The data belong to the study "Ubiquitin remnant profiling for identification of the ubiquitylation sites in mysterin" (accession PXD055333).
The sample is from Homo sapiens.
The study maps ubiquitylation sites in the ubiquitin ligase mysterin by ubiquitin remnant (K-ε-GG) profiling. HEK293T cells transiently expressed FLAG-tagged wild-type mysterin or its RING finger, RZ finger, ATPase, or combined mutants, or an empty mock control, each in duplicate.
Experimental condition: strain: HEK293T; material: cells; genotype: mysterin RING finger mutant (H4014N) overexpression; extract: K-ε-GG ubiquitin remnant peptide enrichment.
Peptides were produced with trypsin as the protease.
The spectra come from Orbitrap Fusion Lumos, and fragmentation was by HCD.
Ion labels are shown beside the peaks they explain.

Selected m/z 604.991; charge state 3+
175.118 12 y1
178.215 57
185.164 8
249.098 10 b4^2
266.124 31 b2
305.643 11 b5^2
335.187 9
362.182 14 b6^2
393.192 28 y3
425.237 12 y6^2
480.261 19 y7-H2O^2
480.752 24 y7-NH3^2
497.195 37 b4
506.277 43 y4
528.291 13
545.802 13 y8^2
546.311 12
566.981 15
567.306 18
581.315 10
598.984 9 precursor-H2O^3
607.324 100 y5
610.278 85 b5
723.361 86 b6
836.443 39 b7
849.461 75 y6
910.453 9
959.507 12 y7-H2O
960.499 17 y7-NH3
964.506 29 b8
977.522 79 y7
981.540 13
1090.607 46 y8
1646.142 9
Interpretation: HQAC(+57.02)LLLQK(+114.04)TLSMR
Conf.: very strong, 99%
Mods: carbamidomethylation on C4 and a diglycine remnant of ubiquitin on K9 | Calculated mass: 1811.9498 Da | Explained intensity: 83% | Bonds covered: 10 of 13 | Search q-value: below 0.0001 | Protein: Myb-binding protein 1A (MYBBP1A, Q9BQG0) | Species: Homo sapiens | Precursor neutral mass: 1811.951 Da | Order taken from the database: H1-Q2, A3-C4, S12-M13